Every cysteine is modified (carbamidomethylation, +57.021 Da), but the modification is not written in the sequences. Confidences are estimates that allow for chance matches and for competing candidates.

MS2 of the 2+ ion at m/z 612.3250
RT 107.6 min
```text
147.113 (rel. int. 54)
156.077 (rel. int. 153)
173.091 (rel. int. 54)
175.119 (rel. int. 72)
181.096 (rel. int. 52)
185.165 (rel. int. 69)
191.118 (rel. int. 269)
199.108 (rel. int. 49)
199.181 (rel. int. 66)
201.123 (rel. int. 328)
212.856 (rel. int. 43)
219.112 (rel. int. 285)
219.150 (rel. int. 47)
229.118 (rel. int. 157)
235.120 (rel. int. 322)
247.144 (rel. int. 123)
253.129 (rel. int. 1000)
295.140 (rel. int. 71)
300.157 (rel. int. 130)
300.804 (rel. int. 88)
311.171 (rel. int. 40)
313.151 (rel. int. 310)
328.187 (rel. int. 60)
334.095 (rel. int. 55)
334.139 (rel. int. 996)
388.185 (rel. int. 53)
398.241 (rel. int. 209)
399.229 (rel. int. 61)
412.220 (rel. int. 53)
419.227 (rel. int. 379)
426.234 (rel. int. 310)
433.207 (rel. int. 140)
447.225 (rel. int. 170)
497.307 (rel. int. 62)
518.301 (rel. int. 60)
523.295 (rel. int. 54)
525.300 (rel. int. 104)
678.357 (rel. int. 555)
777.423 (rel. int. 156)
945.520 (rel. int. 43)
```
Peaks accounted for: y1 +H = 156.077, y2 +P = 253.129, y6 = 678.357, y7 +V = 777.423, b2 +FA = 219.112, b3 +D = 334.139, b4 +I = 447.225, y2-H2O = 235.120, a2 = 191.118, a4 = 419.227, internal-PT-H2O = 181.096, internal-PT = 199.108, internal-DI-CO = 201.123, internal-DI = 229.118, internal-PTN-H2O = 295.140, internal-ADI = 300.157, internal-PTN = 313.151, internal-DIV = 328.187, internal-VPTN = 412.220, internal-PTNI = 426.234
Best match: FADIVPTNIPH
Probability correct: 99%
Other possibilities: n/a
Precursor error: +0.7 ppm; Explained intensity: 79%; Bonds covered: 6 of 10; Precursor neutral mass: 1222.635 Da; Specificity: one end was not made by the enzyme; Order taken from the database: F1-A2, P6-I9

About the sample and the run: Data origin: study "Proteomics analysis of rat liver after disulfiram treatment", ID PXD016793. Species of origin: Rattus norvegicus. The sample: strain: Sprague-Dawley; material: liver; treatment: none (standard diet alone); dose: 0 mg/kg body weight; medium: standard diet; time: 12 weeks. Proteins were cut into peptides with trypsin. Recorded with HCD fragmentation (instrument: Q Exactive).